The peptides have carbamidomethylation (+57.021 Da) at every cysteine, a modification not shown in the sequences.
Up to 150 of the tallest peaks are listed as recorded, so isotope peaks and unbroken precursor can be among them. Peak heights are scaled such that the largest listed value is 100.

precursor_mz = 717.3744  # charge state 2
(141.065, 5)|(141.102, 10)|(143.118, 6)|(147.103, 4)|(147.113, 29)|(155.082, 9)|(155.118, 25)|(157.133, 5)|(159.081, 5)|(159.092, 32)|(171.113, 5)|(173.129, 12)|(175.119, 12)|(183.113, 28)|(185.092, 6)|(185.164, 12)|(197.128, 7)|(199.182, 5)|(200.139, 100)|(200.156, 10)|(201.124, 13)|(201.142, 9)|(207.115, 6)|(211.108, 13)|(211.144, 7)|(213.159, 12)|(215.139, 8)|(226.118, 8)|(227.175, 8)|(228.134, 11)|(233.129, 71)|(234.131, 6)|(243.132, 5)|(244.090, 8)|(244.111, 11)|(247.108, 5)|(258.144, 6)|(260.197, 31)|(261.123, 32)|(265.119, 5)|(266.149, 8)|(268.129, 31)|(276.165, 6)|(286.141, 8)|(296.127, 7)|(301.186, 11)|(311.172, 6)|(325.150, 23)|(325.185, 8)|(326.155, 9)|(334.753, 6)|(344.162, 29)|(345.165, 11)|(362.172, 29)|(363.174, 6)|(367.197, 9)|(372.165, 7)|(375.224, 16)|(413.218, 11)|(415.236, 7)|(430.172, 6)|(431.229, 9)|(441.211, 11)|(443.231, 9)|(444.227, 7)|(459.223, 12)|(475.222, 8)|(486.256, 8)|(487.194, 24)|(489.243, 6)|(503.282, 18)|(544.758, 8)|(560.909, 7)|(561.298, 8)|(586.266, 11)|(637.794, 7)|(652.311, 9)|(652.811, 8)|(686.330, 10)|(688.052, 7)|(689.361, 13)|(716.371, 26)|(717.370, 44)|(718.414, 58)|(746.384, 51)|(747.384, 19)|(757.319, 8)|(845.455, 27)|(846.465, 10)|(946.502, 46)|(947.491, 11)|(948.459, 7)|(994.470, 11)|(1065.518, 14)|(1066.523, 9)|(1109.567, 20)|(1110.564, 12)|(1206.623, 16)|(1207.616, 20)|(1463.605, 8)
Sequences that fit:
1) NLPYTVGWQDLK, 99%
Chemical formula: C67H100N16O19 | Explained intensity: 46% | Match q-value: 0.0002 | Precursor neutral mass: 1432.734 Da | Specificity: one end was not made by the enzyme
What each peak is: 147.113 -> y1; 260.197 -> y2; 375.224 -> y3; 503.282 -> y4; 689.361 -> y5; 746.384 -> y6; 845.455 -> y7; 946.502 -> y8; 1109.567 -> y9; 1206.623 -> y10; 228.134 -> b2; 325.185 -> b3; 486.256 -> y4-NH3; 211.108 -> b2-NH3; 200.139 -> a2; 717.370 -> precursor 2+; 258.144 -> internal-TVG; 344.162 -> internal-PYT-H2O; 362.172 -> internal-PYT; 372.165 -> internal-GWQ; 430.172 -> internal-WQD; 444.227 -> internal-TVGW; 487.194 -> internal-GWQD; 159.092 -> imm(W); 201.142 -> a2 isotope; 345.165 -> internal-PYT-H2O isotope; 363.174 -> internal-PYT isotope; 747.384 -> y6 isotope; 846.465 -> y7 isotope; 1110.564 -> y9 isotope; 1207.616 -> y10 isotope

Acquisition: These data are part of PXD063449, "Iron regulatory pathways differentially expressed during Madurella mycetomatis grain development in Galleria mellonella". The biological material was derived from Madurella mycetomatis. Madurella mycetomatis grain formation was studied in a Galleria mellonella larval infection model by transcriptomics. Protease used: trypsin. Instrument = Q Exactive; fragmentation = HCD.